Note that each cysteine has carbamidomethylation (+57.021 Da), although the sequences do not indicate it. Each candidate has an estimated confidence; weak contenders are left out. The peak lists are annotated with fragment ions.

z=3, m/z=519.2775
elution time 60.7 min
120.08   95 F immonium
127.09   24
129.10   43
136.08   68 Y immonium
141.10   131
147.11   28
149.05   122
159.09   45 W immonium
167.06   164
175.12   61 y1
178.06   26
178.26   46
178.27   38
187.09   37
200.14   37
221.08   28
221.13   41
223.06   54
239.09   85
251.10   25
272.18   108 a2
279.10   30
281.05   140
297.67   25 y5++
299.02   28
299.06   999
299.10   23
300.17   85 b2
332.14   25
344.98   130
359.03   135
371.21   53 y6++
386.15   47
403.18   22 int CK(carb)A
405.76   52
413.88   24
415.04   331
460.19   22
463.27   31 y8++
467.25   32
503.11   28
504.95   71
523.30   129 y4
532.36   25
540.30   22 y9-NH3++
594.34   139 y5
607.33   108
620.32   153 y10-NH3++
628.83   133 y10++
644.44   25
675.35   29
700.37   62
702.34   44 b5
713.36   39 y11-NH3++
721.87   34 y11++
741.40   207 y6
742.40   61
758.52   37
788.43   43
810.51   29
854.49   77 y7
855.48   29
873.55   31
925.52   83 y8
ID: LWCK(carb)AIFAGYKR
ID confidence: 0.80
Could also be: (carb)-LWCKAIFAGYKR, probability 0.10
Protein: Large ribosomal subunit protein eL33 (Rpl35a, O55142); Species: Mus musculus; Measured neutral mass: 1554.811 Da

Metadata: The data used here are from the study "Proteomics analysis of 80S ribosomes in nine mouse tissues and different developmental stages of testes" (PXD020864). The sample is from Mus musculus. Sample details: material: kidney; time: adult; extract: 80S ribosome (monosome) proteins. The digestion used trypsin. MS instrument: Orbitrap Fusion Lumos | fragmentation: HCD.